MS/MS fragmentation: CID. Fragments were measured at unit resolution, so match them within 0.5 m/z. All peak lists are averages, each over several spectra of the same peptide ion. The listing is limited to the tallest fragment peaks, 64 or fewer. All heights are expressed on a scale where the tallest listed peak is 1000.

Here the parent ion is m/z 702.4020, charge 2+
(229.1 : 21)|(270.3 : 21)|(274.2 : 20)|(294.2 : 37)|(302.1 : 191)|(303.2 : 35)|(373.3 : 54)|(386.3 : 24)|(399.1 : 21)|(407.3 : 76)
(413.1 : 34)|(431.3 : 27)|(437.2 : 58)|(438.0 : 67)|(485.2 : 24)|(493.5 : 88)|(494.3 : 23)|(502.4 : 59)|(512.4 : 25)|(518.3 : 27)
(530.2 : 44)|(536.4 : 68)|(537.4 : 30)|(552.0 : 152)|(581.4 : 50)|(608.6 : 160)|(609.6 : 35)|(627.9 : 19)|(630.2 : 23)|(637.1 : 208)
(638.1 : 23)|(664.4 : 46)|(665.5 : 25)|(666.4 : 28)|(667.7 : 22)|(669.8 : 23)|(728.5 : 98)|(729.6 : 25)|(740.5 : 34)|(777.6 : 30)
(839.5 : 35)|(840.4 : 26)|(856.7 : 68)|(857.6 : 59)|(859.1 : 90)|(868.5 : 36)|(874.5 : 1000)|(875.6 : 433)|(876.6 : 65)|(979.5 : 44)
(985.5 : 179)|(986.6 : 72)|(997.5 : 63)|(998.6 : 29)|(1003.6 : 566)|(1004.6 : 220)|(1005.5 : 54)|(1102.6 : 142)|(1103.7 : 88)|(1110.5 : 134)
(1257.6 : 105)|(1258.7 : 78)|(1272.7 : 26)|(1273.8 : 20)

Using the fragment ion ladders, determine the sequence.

Taking the precursor at m/z 702.4020 with its charge of 2+, we get a neutral mass of 1402.789 Da.

Series: y; read from: C-terminus; start: water plus a proton (19.018):
y2 294.2: +275.2 = a gap consistent with F + K/Q, or K/Q + M(+15.99)
y3 407.3: +113.1 = L/I
y4 536.4: +129.1 = E
y5 664.4: +128.0 = K/Q
y6 777.6: +113.2 = L/I
y7 874.5: +96.9 = P
y8 1003.6: +129.1 = E
y9 1102.6: +99.0 = V
y11 1272.7: +170.1 = a gap consistent with A + V, or G + L/I
What is left from the last y ion to MH+: 131.1 = M

b series, read from the N-terminus, beginning at a proton (1.007):
b(n) 302.1: +301.1 = a gap consistent with D + W
b(n) 530.2: +228.1 = a gap consistent with D + L/I, or E + V, or M + P, or N + N
b(n) 740.5: +210.3 = a gap consistent with L/I + P
b(n) 868.5: +128.0 = K/Q
b(n) 997.5: +129.0 = E
b(n) 1110.5: +113.0 = L/I
b(n) 1257.6: +147.1 = F
Spacing between the final b ion and MH+ minus water: 128.2 = K/Q

These steps get as far as M[170.1]VEPL(K/Q)ELF(K/Q), leaving the gaps open. L = Leu or Ile.

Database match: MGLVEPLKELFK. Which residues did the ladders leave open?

GL weighs 170.106, for the gap of 170.1.
Total: 1402.789 Da calculated, 1402.789 Da from the precursor.

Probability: 99%
Peak assignments: y7 874.5, y8 1003.6, y7 M+1 875.6, y8 M+1 1004.6, y11++ 637.1, b3 302.1, y8-H2O 985.5, y10++ 608.6, y9++ 552.0, y9 1102.6, b10 1110.5, b11 1257.6, y8-H2O++ 493.5, y9 M+1 1103.7, b11 M+1 1258.7, y3 407.3, y4 536.4, b9 997.5, a4 373.3, y5 664.4, b9-H2O 979.5, b5 530.2, y2 294.2, b8 868.5, b7 740.5, y6 777.6, y4 M+1 537.4, b9 M+1 998.6, y4-H2O 518.3, y11 1272.7, y5 M+1 665.5, a3 274.2, y11 M+1 1273.8